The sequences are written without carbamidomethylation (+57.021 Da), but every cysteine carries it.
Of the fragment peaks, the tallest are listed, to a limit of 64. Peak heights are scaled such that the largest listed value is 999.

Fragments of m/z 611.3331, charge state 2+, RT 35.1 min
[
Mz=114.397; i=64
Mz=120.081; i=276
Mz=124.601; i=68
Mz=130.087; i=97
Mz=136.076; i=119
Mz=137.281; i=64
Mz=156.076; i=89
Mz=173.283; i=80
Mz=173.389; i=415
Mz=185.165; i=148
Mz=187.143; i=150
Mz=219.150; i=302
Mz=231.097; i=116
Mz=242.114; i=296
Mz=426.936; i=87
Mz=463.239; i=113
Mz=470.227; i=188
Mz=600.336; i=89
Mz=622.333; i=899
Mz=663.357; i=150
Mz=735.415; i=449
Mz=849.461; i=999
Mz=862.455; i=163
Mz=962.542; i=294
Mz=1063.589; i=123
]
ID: ASTLNISFNVR
Reliability: 99%
Elemental formula: C53H88N16O17
Calculated mass: 1220.6513 Da
Explained intensity: 62%
Bond coverage: 5 of 10
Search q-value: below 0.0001
Protein match: Cytochrome bc1 complex cytochrome b subunit (qcrB, A0A0D8FWC6)
Residues: 89-99
Protein's organism: Ferrimicrobium acidiphilum
Peak identities: immonium F (120.081); b3-H2O (242.114); b5-NH3 (470.227); b6 (600.336); y5 (622.333); y6 (735.415); y7 (849.461); y8 (962.542); y9 (1063.589)

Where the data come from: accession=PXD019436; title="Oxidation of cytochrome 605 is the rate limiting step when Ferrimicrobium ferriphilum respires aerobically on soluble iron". The sample originates from Ferrimicrobium acidiphilum DSM 19497. The protein sample was treated with trypsin for digestion. The mass spectrometer used was Orbitrap Fusion, with HCD as the fragmentation method.